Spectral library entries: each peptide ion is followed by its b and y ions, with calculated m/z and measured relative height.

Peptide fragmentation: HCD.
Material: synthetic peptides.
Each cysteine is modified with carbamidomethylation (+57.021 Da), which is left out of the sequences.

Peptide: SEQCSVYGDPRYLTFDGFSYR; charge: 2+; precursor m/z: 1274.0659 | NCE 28
175.119 2 y1
505.171 1 b4
592.203 1 b5
629.304 18 y5
691.272 3 b6
744.331 1 y6
761.378 100 y12^2
854.335 2 b7
1021.984 1 y17^2
1026.383 8 b9
1166.029 1 y19^2
1268.595 1 y10
1521.749 18 y12
1918.828 4 b16

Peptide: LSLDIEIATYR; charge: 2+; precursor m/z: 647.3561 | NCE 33
175.119 20 y1
201.123 60 b2
314.207 3 b3
338.182 6 y2
429.234 32 b4
433.243 1 y7^2
439.230 15 y3
510.267 44 y4
542.318 3 b5
623.351 56 y5
671.361 3 b6
752.394 100 y6
865.478 78 y7
980.505 81 y8
1093.589 33 y9
1180.621 28 y10

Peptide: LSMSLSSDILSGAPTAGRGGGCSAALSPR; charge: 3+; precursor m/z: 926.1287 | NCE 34
175.119 27 y1
201.123 16 b2
272.166 33 y5^2
359.204 10 y3
419.196 31 b4
472.288 6 y4
532.280 12 b5
543.325 7 y5
623.309 10 y13^2
757.878 67 y16^2
793.397 12 y17^2
821.908 67 y18^2
861.425 10 y8
865.424 99 y19^2
921.966 100 y20^2
978.508 49 y21^2
1032.489 14 y11
1036.021 28 y22^2
1079.537 56 y23^2
1123.053 71 y24^2
1179.595 16 y25^2

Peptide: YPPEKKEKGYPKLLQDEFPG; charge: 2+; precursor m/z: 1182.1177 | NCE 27
173.092 6 y2
261.123 9 b2
320.160 3 y3
836.477 3 b14^2
900.506 10 b15^2
958.020 20 b16^2
1000.546 6 b8
1022.541 16 b17^2
1052.060 12 y18^2
1096.075 100 b18^2
1100.586 15 y19^2
1143.604 11 y10
1144.602 11 b19^2
1220.631 17 b10
1363.689 3 y12

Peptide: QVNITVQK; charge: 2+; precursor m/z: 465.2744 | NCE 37
147.113 56 y1
228.134 83 b2
238.147 1 y4^2
275.171 82 y2
342.177 8 b3
374.240 48 y3
455.261 2 b4
475.287 100 y4
556.309 3 b5
588.372 19 y5
655.377 1 b6
702.414 27 y6
783.436 1 b7
801.483 4 y7

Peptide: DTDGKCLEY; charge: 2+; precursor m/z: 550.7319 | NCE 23
182.081 98 y1
217.082 32 b2
311.124 4 y2
332.109 5 b3
395.674 7 b7^2
442.695 3 y7^2
460.195 19 b8^2
493.218 5 y8^2
517.225 5 b5
584.238 3 y4
677.256 5 b6
712.333 4 y5
769.355 16 y6
884.382 54 y7
919.383 100 b8

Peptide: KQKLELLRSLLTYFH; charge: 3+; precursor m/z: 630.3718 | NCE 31
156.077 100 y1
257.161 5 b2
303.145 21 y2
466.208 5 y3
631.866 7 y10^2
661.930 5 b11^2
696.388 10 y11^2
712.453 10 b12^2
752.930 11 y12^2
793.985 21 b13^2
816.977 37 y13^2
867.519 28 b14^2
881.007 20 y14^2